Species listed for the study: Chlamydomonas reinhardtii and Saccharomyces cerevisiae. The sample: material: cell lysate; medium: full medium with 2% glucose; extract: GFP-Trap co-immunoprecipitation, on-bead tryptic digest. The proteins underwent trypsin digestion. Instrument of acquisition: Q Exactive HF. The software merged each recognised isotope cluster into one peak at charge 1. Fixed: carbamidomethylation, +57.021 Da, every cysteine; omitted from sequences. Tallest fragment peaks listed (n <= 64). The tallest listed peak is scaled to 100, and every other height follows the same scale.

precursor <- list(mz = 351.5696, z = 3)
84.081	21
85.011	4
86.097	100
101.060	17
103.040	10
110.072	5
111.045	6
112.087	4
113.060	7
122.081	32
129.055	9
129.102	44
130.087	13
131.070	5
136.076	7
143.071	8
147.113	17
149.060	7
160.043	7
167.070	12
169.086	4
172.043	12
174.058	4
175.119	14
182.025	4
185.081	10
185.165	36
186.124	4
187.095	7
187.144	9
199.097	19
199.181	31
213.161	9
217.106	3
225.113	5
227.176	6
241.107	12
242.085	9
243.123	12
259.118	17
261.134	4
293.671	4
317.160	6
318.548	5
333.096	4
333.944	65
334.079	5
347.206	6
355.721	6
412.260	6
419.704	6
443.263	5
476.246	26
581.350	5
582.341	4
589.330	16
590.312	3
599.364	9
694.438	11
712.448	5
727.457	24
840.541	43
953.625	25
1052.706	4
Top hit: VLLKRPAQK
Confidence: 0.99
Modifications: none | Backbone bonds with an ion: 6 of 8 | Protein: 5'-3' exoribonuclease 1 (XRN1, P22147) | Observed mass: 1051.687 Da
Assigned peaks:
84.081	21 = imm K-NH3
85.011	4 = unknown
86.097	100 = imm L/I
101.060	17 = unknown
103.040	10 = unknown
110.072	5 = unknown
111.045	6 = unknown
112.087	4 = imm R-NH3
113.060	7 = unknown
122.081	32 = unknown
129.055	9 = unknown
129.102	44 = y1-H2O
130.087	13 = y1-NH3
131.070	5 = unknown
136.076	7 = unknown
143.071	8 = unknown
147.113	17 = y1
149.060	7 = unknown
160.043	7 = unknown
167.070	12 = unknown
169.086	4 = unknown
172.043	12 = unknown
174.058	4 = unknown
175.119	14 = unknown
182.025	4 = unknown
185.081	10 = unknown
185.165	36 = a2
186.124	4 = unknown
187.095	7 = unknown
187.144	9 = unknown
199.097	19 = unknown
199.181	31 = unknown
213.161	9 = b2
217.106	3 = unknown
225.113	5 = unknown
227.176	6 = unknown
241.107	12 = unknown
242.085	9 = unknown
243.123	12 = unknown
259.118	17 = unknown
261.134	4 = unknown
293.671	4 = unknown
317.160	6 = unknown
318.548	5 = y8³⁺
333.096	4 = unknown
333.944	65 = unknown
334.079	5 = unknown
347.206	6 = unknown
355.721	6 = y6-NH3²⁺
412.260	6 = y7-NH3²⁺
419.704	6 = unknown
443.263	5 = y4
476.246	26 = unknown
581.350	5 = unknown
582.341	4 = y5-NH3
589.330	16 = unknown
590.312	3 = unknown
599.364	9 = y5
694.438	11 = unknown
712.448	5 = unknown
727.457	24 = y6
840.541	43 = y7
953.625	25 = y8
1052.706	4 = unknown